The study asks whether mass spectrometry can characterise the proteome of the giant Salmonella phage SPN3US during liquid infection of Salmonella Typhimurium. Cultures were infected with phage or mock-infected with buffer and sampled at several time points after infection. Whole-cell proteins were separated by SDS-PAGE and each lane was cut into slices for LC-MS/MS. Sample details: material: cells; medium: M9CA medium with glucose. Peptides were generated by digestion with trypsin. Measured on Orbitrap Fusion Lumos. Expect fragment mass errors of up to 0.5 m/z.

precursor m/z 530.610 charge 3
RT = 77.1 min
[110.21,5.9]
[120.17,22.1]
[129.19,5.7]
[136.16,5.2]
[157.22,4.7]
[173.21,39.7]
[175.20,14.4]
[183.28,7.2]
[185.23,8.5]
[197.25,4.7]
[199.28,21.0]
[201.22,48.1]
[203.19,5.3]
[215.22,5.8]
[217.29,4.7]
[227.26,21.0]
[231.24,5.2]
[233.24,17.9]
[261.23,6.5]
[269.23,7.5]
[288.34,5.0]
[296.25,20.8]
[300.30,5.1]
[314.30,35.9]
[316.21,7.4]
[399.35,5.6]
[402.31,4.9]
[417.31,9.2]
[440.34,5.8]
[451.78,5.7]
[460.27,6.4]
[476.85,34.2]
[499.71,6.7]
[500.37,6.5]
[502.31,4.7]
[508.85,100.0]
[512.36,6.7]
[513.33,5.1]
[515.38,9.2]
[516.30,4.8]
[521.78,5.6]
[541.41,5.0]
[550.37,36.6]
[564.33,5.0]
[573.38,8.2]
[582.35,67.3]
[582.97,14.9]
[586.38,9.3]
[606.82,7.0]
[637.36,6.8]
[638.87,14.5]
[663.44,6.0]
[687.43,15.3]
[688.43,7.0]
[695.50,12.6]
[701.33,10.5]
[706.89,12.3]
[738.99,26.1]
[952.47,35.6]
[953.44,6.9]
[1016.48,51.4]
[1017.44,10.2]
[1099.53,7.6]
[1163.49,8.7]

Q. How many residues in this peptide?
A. Its length is 12 residues.

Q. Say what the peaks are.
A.
- y7++, 508.85
- y8++, 582.35
- y7+, 1016.48
- b2+, 201.22
- a2+, 173.21
- b3+, 314.30
- y11++, 738.99
- immonium F, 120.17
- b3-H2O+, 296.25
- y9++, 638.87
- y1+, 175.20
- y10++, 695.50
- y5+, 701.33
- y7+ M+1, 1017.44
- y3+, 417.31
- y8+, 1163.49
- y8-H2O++, 573.38
- y6++, 460.27
- immonium H, 110.21
- y4+, 564.33
- y1-H2O+, 157.22

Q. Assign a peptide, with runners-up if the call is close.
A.
1) ISLLFPW[+31.9898]HM[+15.9949]LER (prob. 0.90)

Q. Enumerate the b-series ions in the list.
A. b2 and b3.

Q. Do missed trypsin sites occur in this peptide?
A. There are none.